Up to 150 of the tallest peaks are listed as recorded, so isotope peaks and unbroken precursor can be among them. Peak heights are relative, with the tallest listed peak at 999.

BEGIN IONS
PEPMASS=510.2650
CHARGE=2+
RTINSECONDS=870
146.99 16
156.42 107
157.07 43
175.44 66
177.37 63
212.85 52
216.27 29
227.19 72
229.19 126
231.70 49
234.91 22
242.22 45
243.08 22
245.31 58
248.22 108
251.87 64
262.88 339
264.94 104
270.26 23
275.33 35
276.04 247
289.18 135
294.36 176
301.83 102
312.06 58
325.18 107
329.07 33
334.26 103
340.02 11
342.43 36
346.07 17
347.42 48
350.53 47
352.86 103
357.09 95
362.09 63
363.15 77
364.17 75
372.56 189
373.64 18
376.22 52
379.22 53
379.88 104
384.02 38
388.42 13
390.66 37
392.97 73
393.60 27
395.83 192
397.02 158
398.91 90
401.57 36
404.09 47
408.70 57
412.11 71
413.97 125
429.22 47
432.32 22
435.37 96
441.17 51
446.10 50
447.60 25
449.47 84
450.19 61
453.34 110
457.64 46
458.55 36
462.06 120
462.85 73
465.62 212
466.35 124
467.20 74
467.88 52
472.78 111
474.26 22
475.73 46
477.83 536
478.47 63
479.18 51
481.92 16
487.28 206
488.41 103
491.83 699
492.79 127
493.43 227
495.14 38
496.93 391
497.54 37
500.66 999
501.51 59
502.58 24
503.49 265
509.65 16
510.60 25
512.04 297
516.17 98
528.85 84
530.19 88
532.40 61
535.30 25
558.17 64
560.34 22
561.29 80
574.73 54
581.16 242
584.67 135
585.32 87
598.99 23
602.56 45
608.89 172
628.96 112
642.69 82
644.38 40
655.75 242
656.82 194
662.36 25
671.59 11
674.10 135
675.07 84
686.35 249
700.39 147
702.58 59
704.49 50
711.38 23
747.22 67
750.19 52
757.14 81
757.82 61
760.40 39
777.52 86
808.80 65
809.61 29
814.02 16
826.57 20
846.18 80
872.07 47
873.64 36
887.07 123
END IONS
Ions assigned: y1 (146.99) | y3 (346.07) | y5 (558.17) | y7 (686.35) | y8 (757.14) | b2 (262.88) | b5 (462.06) | b6 (561.29) | b7 (674.10) | a2 (234.91)
Hits:
* M[+15.9949]DAGAVLAQK | 90%
Modified residues: oxidation on M1 | Elemental formula: C42H74N12O15S | Matched intensity: 8% | Protein match: Methionyl-tRNA formyltransferase (fmt, A0A2T5IRG2) | Neutral mass: 1018.515 Da

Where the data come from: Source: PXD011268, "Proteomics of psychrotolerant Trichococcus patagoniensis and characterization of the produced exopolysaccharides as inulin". Species: Trichococcus patagoniensis. The sample: strain: DSM 18806T; material: cells; treatment: growth at 30 °C; extract: French press lysate, in-gel tryptic digest; fraction: gel slice c. The proteins underwent trypsin digestion. Spectra from LTQ Orbitrap, fragmentation method CID. Low-resolution MS/MS; allow 0.5 m/z on fragment masses.